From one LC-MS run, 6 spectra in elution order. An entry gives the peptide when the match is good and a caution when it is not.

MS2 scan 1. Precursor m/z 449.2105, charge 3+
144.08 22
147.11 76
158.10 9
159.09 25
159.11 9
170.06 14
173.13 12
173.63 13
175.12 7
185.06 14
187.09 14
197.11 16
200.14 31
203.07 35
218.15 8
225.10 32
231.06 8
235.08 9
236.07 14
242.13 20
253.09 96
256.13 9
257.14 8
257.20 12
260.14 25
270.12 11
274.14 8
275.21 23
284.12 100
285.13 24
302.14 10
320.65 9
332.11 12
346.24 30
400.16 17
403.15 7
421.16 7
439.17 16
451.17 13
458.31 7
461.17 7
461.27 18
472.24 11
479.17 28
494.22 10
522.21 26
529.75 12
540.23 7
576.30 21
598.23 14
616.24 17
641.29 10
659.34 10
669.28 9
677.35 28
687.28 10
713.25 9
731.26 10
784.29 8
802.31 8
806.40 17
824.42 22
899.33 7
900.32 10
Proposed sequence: TWD[-18.0106]HFTDDAKK (confidence 45%); else TWDHFT[-18.0106]DDAKK (confidence 20%); else T[-18.0106]WDHFTDDAKK (confidence 10%)
Peaks accounted for (first sequence): 147.11 is y1; 159.09 is imm. W; 173.63 is y3++; 257.20 is y2-H2O; 260.14 is a2; 270.12 is b2-H2O; 275.21 is y2; 332.11 is int(TDD); 346.24 is y3; 403.15 is int(TDDA); 421.16 is int(WD[-18.0106]H); 461.27 is y4; 472.24 is y8-H2O++; 494.22 is a4; 522.21 is b4; 529.75 is y9++; 576.30 is y5; 641.29 is a5; 659.34 is y6-H2O; 669.28 is b5; 677.35 is y6; 806.40 is y7-H2O; 824.42 is y7

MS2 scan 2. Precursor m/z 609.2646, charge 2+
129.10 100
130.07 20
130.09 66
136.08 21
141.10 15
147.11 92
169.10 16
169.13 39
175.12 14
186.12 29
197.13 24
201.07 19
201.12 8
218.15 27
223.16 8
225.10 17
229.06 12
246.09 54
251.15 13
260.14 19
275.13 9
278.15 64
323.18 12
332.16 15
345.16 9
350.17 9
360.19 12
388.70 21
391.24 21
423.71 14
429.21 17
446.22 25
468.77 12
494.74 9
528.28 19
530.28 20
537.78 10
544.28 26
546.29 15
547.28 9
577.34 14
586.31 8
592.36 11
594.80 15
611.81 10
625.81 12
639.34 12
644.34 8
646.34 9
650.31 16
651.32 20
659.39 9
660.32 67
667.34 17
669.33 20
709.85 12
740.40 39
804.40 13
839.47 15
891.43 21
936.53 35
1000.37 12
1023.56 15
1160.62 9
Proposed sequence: none found

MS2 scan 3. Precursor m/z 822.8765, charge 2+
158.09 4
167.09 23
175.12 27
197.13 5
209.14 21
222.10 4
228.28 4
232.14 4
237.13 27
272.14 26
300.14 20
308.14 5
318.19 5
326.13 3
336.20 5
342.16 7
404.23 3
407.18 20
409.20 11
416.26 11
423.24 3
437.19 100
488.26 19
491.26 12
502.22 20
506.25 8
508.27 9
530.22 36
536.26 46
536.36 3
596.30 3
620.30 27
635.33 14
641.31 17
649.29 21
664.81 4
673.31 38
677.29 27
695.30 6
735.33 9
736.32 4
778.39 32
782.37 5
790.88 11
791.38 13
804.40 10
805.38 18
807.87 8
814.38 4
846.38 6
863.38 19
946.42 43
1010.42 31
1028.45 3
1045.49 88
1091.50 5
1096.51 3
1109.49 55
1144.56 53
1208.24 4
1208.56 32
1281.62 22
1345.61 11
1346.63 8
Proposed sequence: [+26.0157]-SWHVVM[+15.9949]QDESTQR (confidence 85%)
Peaks accounted for: 158.09 is y1-NH3; 175.12 is y1; 209.14 is int(HV-CO); 237.13 is int(HV); 272.14 is a2; 300.14 is b2; 336.20 is int(HVV); 404.23 is y3; 409.20 is a3; 437.19 is b3; 491.26 is y4; 508.27 is a4; 536.26 is b4; 620.30 is y5; 635.33 is b5; 641.31 is y11-CH4SO++; 673.31 is y11++; 735.33 is y6; 782.37 is b6; 790.88 is prec-CH4SO++; 791.38 is prec-CH4SO++ isotope; 863.38 is y7; 946.42 is y8-CH4SO; 1010.42 is y8; 1045.49 is y9-CH4SO; 1109.49 is y9; 1144.56 is y10-CH4SO; 1208.56 is y10; 1281.62 is y11-CH4SO; 1345.61 is y11

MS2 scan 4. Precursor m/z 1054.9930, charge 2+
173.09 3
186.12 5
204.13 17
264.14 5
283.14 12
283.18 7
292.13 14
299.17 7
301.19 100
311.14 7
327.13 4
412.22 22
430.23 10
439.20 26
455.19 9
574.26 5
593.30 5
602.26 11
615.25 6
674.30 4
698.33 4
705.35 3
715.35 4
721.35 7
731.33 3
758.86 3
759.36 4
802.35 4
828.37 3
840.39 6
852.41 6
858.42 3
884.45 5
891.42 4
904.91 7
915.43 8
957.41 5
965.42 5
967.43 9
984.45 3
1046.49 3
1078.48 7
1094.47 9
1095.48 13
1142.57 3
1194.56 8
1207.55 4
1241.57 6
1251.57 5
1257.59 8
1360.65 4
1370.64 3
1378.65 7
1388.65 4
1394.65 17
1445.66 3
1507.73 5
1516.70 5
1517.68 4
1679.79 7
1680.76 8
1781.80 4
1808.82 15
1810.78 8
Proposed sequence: unknown

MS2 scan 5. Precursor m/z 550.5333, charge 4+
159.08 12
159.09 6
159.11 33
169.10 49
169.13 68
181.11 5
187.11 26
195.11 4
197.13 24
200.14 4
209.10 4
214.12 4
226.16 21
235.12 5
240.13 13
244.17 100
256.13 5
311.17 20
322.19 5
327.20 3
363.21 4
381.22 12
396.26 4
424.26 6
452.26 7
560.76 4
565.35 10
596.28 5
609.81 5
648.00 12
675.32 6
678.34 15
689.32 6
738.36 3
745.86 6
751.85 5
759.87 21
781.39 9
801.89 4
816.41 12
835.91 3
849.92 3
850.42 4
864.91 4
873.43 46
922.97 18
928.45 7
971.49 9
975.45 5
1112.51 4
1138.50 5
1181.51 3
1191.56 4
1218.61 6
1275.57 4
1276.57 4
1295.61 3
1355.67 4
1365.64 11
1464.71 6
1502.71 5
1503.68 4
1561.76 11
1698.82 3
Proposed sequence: VSAPVNLYHSH[+57.0215]DAWLAHPK (confidence 60%); else VSAPVNLYHSHD[+57.0215]AWLAHPK (confidence 10%)
Peaks accounted for (first sequence): 159.08 is int(SA); 159.09 is imm. W; 159.11 is a2; 169.10 is b2-H2O; 169.13 is int(PV-CO); 181.11 is int(AH-CO); 187.11 is b2; 197.13 is int(PV); 209.10 is int(AH); 214.12 is int(VN); 226.16 is y2-H2O; 235.12 is int(HP); 240.13 is b3-H2O; 244.17 is y2; 256.13 is int(SAP); 311.17 is int(PVN); 322.19 is int(LAH); 327.20 is int(VNL); 363.21 is y3-H2O; 381.22 is y3; 424.26 is int(PVNL); 452.26 is y4; 565.35 is y5; 609.81 is y10++; 648.00 is y16+++; 678.34 is y11++; 759.87 is y12++; 816.41 is y13++; 864.91 is y14-NH3++; 873.43 is y14++; 922.97 is y15++; 971.49 is y16++; 1218.61 is y10; 1355.67 is y11

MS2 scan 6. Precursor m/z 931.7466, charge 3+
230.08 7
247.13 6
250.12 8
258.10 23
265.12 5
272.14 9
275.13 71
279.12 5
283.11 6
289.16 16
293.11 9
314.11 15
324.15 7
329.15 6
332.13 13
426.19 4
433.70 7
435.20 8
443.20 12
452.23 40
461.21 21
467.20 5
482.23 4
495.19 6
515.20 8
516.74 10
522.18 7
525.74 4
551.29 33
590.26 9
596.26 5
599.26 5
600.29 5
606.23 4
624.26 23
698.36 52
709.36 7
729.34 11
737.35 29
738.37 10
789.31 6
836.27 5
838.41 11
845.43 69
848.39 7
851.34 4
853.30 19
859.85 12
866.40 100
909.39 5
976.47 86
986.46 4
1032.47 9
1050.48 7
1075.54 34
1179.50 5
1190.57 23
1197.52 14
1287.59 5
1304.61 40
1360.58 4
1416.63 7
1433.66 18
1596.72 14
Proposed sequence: no peptide assigned

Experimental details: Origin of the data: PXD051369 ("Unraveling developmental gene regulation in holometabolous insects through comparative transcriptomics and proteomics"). The sample derives from Bombyx mori. Conditions of this sample: material: whole animal; time: egg, freshly laid (white); stage: egg. Peptides were generated by digestion with trypsin. MS2 spectra: HCD, acquired on Orbitrap Exploris 480.